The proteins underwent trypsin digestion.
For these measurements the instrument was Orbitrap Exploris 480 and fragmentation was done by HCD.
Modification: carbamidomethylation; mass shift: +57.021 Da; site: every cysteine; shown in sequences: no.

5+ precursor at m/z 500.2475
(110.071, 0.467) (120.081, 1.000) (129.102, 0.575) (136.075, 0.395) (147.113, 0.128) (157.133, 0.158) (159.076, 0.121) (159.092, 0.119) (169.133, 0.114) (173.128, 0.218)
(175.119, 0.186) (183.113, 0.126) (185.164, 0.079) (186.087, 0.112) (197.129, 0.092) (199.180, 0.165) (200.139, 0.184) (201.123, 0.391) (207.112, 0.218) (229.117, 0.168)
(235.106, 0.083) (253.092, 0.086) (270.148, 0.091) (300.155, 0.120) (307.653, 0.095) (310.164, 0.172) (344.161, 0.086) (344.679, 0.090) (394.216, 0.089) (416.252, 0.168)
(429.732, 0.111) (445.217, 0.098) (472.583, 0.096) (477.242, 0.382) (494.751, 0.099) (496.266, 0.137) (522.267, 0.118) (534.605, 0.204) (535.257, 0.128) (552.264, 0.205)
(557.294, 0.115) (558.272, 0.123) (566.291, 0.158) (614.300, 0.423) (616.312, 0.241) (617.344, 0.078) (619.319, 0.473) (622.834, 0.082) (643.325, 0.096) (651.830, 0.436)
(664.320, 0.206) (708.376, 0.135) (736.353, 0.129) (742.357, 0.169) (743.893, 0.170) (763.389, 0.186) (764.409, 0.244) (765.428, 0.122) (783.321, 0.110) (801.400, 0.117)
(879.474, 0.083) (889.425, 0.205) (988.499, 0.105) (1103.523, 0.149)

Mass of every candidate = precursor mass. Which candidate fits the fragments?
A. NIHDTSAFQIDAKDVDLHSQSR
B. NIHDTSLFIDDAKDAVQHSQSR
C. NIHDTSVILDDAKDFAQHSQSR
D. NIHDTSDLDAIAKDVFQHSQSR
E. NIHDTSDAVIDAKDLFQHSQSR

D = NIHDTSDLDAIAKDVFQHSQSR. Matched ions (b and y): 4 for A, 5 for B, 5 for C, 20 for D and 8 for E.

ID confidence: 99%
Assignments: 110.071 H immonium, 120.081 F immonium, 175.119 y1, 200.139 a2, 201.123 int. DL-CO, 229.117 int. DL, 253.092 int. HD, 300.155 int. LDA, 307.653 y5++, 445.217 y7++, 472.583 y12+++, 477.242 y4, 494.751 y8++, 496.266 y13+++, 534.605 y14+++, 552.264 y9++, 614.300 y5, 616.312 y10++, 651.830 y11++, 708.376 y12++, 742.357 y6, 743.893 y13++, 783.321 b7, 801.400 y14++, 889.425 y7, 988.499 y8, 1103.523 y9